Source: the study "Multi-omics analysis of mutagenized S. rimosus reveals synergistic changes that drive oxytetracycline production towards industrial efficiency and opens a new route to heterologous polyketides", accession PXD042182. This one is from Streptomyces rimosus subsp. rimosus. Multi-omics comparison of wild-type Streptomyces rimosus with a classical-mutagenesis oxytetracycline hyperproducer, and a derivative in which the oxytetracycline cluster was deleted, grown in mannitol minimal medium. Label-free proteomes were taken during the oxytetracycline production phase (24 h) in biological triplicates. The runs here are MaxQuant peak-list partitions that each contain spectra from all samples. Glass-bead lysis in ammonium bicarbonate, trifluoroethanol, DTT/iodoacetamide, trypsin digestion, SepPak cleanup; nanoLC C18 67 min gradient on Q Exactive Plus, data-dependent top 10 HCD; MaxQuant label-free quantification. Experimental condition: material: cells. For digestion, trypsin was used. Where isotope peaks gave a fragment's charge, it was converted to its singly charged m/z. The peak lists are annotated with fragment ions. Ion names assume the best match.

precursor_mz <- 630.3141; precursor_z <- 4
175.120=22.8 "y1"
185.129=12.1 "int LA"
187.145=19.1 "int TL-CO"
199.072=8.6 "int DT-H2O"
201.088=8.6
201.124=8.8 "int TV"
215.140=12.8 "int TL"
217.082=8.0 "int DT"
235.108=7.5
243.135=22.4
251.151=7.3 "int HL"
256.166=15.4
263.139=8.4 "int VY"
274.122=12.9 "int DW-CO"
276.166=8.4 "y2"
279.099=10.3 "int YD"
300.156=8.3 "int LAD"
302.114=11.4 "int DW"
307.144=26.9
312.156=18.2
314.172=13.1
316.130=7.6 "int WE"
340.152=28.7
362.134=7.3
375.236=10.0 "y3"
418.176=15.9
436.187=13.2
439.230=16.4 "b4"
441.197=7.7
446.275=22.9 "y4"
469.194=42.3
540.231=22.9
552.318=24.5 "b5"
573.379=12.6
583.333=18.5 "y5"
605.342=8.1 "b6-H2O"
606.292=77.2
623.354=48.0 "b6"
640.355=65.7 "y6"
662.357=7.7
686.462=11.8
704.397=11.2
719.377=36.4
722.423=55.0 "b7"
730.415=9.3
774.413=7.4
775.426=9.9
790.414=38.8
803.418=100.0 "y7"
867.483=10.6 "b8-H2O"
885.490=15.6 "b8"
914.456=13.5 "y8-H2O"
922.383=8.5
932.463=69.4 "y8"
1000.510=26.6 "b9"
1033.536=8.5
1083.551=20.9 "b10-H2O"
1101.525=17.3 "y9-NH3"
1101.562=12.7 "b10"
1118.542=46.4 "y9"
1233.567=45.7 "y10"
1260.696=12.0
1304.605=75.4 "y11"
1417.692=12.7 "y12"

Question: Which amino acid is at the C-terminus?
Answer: Arginine (R).

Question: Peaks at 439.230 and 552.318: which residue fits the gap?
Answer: The gap amounts to 113.088; the matching residue is leucine or isoleucine (L/I) at residue mass 113.084.

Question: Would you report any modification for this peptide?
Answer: None to report.

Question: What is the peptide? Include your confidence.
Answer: TTVHLAVYDTLADWEYGHAVTR
Confidence: firm, 99%
Also possible: none in contention

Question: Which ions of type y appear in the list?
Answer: y1, y2, y3, y4, y5, y6, y7, y8, y9, y10, y11 and y12.